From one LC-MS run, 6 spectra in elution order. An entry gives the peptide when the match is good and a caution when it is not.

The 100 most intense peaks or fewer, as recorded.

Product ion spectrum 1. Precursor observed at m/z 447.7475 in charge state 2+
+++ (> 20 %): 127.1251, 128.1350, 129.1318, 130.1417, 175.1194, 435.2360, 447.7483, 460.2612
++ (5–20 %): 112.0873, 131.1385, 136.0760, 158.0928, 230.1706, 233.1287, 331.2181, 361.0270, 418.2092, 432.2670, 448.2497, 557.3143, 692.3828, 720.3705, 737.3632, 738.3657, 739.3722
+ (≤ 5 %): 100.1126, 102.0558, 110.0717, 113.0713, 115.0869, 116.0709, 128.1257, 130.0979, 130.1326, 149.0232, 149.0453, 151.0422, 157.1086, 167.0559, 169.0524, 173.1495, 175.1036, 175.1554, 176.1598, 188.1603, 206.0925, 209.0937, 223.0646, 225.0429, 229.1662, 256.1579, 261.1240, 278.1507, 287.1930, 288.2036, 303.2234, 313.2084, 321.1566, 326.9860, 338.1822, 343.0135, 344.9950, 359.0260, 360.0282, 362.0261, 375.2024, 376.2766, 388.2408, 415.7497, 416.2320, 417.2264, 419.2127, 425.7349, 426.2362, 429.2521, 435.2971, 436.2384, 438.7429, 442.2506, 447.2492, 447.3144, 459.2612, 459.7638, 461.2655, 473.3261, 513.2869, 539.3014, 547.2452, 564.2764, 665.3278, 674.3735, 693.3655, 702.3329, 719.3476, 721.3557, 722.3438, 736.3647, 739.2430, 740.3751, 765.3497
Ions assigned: none
Peptide call: no peptide assigned
Measured neutral mass: 893.480 Da

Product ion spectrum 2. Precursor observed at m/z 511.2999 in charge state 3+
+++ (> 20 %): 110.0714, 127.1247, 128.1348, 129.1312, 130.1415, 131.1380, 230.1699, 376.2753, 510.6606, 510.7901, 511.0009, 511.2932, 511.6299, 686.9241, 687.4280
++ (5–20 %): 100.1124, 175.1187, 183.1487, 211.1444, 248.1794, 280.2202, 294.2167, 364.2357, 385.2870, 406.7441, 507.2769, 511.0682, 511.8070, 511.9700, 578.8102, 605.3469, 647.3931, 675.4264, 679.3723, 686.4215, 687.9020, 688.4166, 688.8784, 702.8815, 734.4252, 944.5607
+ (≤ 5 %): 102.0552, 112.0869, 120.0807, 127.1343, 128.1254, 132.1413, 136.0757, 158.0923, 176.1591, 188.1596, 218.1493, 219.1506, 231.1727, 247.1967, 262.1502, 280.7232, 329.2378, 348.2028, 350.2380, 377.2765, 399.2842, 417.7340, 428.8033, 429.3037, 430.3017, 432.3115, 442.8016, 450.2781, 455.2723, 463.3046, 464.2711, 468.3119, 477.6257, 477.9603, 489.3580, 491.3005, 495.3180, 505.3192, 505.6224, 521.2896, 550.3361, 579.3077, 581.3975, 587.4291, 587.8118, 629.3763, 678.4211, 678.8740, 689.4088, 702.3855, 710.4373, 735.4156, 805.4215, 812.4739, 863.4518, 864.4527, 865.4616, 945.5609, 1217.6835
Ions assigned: immonium E 102.0552; immonium R-NH3 112.0869; tag reporter 127.1247; tag reporter 127.1343; tag reporter 128.1254; tag reporter 128.1348; tag reporter 129.1312; tag reporter 130.1415; tag reporter 131.1380; tag reporter 13C 132.1413; whole tag 230.1699; whole tag 13C 231.1727; b1 329.2378; b4^2 364.2357; y1 376.2753; y1 13C 377.2765; b6-H2O^2 455.2723; b6^2 464.2711; b2-NH3 468.3119; y2 491.3005; parent-NH3^3 505.6224; b8^2 578.8102; b8^2 13C 579.3077; b3-NH3 581.3975; y3 605.3469; b4-NH3 710.4373; y5 805.4215
Peptide call: [+229.1629]-VRIEAENDK[+229.1629], 75%
Measured neutral mass: 1530.878 Da

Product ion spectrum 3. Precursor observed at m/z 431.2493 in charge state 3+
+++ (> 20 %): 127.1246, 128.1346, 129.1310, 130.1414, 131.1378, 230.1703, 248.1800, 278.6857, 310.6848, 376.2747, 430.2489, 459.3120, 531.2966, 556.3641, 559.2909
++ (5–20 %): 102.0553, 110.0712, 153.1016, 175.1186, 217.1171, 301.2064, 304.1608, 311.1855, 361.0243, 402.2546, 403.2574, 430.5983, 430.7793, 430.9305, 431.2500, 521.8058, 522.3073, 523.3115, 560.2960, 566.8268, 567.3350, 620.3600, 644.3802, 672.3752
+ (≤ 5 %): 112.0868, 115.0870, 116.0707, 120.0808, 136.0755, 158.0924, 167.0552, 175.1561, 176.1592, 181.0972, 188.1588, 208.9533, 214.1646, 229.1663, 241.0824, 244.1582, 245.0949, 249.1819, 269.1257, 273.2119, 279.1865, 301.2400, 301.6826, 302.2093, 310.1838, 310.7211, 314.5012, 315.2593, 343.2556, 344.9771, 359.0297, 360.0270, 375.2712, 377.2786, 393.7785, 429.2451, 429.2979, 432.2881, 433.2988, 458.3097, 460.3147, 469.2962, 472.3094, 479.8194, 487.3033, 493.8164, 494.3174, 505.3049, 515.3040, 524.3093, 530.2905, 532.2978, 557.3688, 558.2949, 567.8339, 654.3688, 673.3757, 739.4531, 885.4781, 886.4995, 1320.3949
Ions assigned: immonium E 102.0553; tag reporter 127.1246; tag reporter 128.1346; tag reporter 129.1310; tag reporter 130.1414; tag reporter 131.1378; whole tag 230.1703; int PM[+15.9949] 245.0949; a1 273.2119; y3-CH4SO^2 278.6857; y3-CH4SO^2 13C 279.1865; b1 301.2064; b1 13C 302.2093; y3^2 310.6848; y3^2 13C 311.1855; y1 376.2747; y1 13C 377.2786; a2 402.2546; parent^3 431.2500; y2-CH4SO 459.3120; y2-CH4SO 13C 460.3147; y2 523.3115; a3 531.2966; a3 13C 532.2978; y3-CH4SO 556.3641; y3-CH4SO 13C 557.3688; b3 559.2909; b3 13C 560.2960; y3 620.3600; a4 644.3802; b4-H2O 654.3688; b4 672.3752; b4 13C 673.3757
Peptide call: [+229.1629]-AEELPM[+15.9949]K[+229.1629], 70%
Measured neutral mass: 1290.726 Da

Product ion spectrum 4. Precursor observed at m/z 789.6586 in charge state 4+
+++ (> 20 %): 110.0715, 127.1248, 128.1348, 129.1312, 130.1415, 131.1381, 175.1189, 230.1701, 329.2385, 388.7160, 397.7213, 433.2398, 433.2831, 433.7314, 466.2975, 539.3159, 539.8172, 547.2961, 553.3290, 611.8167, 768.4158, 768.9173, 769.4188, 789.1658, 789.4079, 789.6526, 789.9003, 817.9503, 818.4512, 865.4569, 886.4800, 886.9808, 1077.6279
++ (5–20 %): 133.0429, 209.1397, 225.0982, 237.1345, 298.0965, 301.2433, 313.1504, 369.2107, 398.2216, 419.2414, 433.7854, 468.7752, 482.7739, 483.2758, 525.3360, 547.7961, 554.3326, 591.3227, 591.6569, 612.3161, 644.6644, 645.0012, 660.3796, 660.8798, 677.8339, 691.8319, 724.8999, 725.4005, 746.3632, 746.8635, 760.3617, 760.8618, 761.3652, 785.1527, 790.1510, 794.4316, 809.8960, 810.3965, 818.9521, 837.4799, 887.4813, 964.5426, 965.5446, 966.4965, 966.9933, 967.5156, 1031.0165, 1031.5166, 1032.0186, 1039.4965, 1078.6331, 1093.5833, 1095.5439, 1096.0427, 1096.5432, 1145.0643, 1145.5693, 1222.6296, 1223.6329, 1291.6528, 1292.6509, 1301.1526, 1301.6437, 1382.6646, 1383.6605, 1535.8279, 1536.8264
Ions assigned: none
Peptide call: unassigned
Measured neutral mass: 3154.605 Da
Seems to contain ions of: [+229.1629]-VHSPSGAVEEC[+57.0215]HISEVTEDK[+229.1629]YAVR [z=4] - y1 175.1189; b2 466.2975; b3 553.3290; b6 794.4316; b8 964.5426; b9 1093.5833; b10 1222.6296; b11 1382.6646

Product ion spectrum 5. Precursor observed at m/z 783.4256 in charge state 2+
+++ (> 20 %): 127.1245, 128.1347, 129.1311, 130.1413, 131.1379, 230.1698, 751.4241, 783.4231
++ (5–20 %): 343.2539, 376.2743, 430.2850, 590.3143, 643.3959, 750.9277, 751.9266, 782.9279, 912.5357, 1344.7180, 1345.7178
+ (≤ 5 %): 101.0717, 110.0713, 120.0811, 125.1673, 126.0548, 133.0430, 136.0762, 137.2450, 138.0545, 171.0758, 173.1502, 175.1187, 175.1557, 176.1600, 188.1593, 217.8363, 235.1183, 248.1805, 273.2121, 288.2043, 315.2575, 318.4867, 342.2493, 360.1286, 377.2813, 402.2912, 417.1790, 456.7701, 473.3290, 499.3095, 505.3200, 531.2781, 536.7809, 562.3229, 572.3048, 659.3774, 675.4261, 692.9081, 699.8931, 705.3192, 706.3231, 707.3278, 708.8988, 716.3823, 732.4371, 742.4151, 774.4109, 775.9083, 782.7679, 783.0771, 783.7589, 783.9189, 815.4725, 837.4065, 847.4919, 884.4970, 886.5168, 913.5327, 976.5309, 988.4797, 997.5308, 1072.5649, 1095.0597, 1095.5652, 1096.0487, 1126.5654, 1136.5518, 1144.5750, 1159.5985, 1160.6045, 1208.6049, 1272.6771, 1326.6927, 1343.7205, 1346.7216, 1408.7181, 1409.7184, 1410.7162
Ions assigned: tag reporter 127.1245; tag reporter 128.1347; tag reporter 129.1311; tag reporter 130.1413; tag reporter 131.1379; immonium C(cam) 133.0430; whole tag 230.1698; a1 315.2575; b1 343.2539; y1 376.2743; y1 13C 377.2813; a2 402.2912; b2 430.2850; y2 505.3200; a3 562.3229; b3-H2O 572.3048; b3 590.3143; y4 675.4261; y5 732.4371; parent-CH4SO^2 751.4241; parent-CH4SO^2 13C 751.9266; parent-H2O^2 774.4109; parent^2 783.4231; parent^2 13C 783.9189; y7-CH4SO 912.5357; y7-CH4SO 13C 913.5327; y7 976.5309; b8-CH4SO 997.5308; y8-CH4SO 1072.5649; b9-CH4SO 1126.5654; y8 1136.5518; y9-CH4SO 1159.5985; y9-CH4SO 13C 1160.6045
Peptide call: [+229.1629]-LSC[+57.0215]PM[+15.9949]GGLEK[+229.1629], 90%
Modified residues: a TMT 6/10/11-plex tag on the N-terminus, carbamidomethylation on C3, oxidation on M5 and a TMT 6/10/11-plex tag on K10; Formula: C61[13C]8H118N14[15N]2O20S2; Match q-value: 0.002; Protein's organism: Gallus gallus; Measured neutral mass: 1564.837 Da; Order not shown by the fragments: P4-M5, G7-L8

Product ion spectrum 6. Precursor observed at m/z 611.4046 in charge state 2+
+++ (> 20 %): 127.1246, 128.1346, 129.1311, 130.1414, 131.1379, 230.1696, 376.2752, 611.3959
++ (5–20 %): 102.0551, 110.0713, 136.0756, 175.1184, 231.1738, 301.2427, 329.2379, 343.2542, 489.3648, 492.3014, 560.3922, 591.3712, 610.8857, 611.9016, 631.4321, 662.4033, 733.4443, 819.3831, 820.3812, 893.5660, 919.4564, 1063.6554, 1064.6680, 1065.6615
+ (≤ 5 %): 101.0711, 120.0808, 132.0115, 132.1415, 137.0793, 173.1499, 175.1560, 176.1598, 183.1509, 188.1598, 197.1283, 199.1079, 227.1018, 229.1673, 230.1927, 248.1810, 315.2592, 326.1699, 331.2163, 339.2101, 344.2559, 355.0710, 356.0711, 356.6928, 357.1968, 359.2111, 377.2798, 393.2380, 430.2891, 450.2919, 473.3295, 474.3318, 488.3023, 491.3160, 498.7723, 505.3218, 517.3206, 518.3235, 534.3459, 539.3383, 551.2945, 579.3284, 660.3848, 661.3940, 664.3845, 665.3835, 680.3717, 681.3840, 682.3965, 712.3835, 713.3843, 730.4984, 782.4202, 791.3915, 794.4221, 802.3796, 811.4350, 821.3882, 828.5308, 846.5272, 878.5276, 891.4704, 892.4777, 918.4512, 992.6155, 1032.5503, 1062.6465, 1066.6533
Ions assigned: tag reporter 127.1246; tag reporter 128.1346; tag reporter 129.1311; tag reporter 130.1414; tag reporter 131.1379; tag reporter 13C 132.1415; immonium Y 136.0756; immonium Y 13C 137.0793; whole tag 230.1696; whole tag 13C 231.1738; a1 301.2427; b1 329.2379; y1 376.2752; y1 13C 377.2798; y2 489.3648; b2 492.3014; y3 560.3922; b3 591.3712; y4 631.4321; b4 662.4033; y5 730.4984; b5 733.4443; b6 846.5272; y6 893.5660
Peptide call: [+229.1629]-VYVAALK[+229.1629], 85%
Modified residues: a TMT 6/10/11-plex tag on the N-terminus and a TMT 6/10/11-plex tag on K7; Formula: C53[13C]8H102N10[15N]2O13; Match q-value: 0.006; Protein's organism: Gallus gallus; Measured neutral mass: 1220.795 Da; Order not shown by the fragments: none

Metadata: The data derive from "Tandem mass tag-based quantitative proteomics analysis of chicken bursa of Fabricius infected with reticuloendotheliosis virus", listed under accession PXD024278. The sample was obtained from Gallus gallus. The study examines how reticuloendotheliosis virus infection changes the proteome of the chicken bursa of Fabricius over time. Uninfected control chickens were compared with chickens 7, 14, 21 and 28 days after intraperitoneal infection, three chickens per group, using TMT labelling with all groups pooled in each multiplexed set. Sample details: strain: specific-pathogen-free chicken; material: bursa of Fabricius; fraction: 5. Protease: trypsin. Instrument = Q Exactive Plus; fragmentation = HCD.